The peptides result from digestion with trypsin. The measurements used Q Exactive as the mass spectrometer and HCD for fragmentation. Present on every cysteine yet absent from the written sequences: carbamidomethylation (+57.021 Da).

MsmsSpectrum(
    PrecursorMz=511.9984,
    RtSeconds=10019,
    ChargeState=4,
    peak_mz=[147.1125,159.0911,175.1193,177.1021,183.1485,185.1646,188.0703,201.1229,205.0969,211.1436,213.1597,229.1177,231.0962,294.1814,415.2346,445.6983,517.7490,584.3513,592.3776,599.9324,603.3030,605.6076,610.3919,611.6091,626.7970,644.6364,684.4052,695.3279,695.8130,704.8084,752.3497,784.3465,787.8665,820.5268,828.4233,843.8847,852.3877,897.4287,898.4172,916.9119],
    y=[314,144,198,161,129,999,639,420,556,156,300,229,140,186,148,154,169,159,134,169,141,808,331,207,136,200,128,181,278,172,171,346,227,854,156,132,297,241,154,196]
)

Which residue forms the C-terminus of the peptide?
Residue: lysine (K).

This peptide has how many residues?
Residue count: 17.

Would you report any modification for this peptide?
No, nothing to report.

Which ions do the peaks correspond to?
mz,ion
147.1125,y1
185.1646,a2
213.1597,b2
294.1814,y2
517.7490,y8^2
611.6091,y15^3
626.7970,y10^2
644.6364,y16^3
695.3279,y11^2
752.3497,y12^2
784.3465,y6
787.8665,y13^2
843.8847,y14-NH3^2
852.3877,y14^2
897.4287,y7
916.9119,y15^2

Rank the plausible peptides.
IVEEANHAFHLNMNMFK
Reliability: 0.99

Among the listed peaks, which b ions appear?
b2.

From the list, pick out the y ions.
y1, y2, y6, y7, y8, y10, y11, y12, y13, y14, y15 and y16.

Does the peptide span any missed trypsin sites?
Zero missed sites.

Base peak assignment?
The ion observed at m/z 185.1646 is a2. It represents the first 2 residues (IV), charge 1+, minus CO.